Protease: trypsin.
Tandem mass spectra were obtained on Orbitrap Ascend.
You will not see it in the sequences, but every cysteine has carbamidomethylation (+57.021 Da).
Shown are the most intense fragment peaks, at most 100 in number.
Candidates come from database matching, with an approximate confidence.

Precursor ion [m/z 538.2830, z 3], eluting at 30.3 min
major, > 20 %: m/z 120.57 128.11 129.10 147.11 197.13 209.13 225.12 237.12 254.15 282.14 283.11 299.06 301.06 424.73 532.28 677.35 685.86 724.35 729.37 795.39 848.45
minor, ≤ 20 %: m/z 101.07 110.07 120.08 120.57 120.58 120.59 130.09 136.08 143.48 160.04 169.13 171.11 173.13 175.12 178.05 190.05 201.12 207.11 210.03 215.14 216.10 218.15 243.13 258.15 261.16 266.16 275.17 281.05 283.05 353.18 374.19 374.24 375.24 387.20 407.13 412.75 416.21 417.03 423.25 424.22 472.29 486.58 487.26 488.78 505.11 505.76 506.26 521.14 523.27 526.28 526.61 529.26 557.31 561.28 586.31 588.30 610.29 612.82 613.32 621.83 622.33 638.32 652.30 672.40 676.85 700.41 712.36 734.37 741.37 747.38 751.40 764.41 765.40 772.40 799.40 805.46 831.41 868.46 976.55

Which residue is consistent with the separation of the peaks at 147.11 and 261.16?
Spacing 114.05 -> asparagine (N), residue mass 114.04.

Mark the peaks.
m/z 147.11: y1 +K
m/z 261.16: y2 +N
m/z 424.22: y3 +Y
m/z 638.32: y5 +VD
m/z 751.40: y6 +L
m/z 848.45: y7 +P
m/z 424.73: y7(2+)
m/z 976.55: y8 +K
m/z 488.78: y8(2+)
m/z 557.31: y9(2+) +H
m/z 621.83: y10(2+) +E
m/z 685.86: y11(2+) +Q
m/z 729.37: y12(2+) +S
m/z 486.58: y12(3+)
m/z 243.13: b2 +(ac)-LS
m/z 676.85: b11(2+)
m/z 129.10: y1-H2O
m/z 130.09: y1-NH3
m/z 734.37: y6-NH3
m/z 612.82: y10-H2O(2+)
m/z 677.35: y11-NH3(2+)
m/z 225.12: b2-H2O
m/z 353.18: b3-H2O
m/z 747.38: b6-H2O
m/z 374.19: b6-H2O(2+)
m/z 586.31: b10-H2O(2+)
m/z 128.11: a1
m/z 215.14: a2
m/z 532.28: p-H2O(3+)
m/z 216.10: SQ internal
m/z 266.16: HK internal
m/z 523.27: QEHK internal
m/z 588.30: PLVDY internal
m/z 101.07: immonium Q
m/z 110.07: immonium H
m/z 136.08: immonium Y
m/z 613.32: y10-H2O(2+) iso1
m/z 622.33: y10(2+) iso1

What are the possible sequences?
(ac)-LSQEHKPLVDYNK (strong, 85%)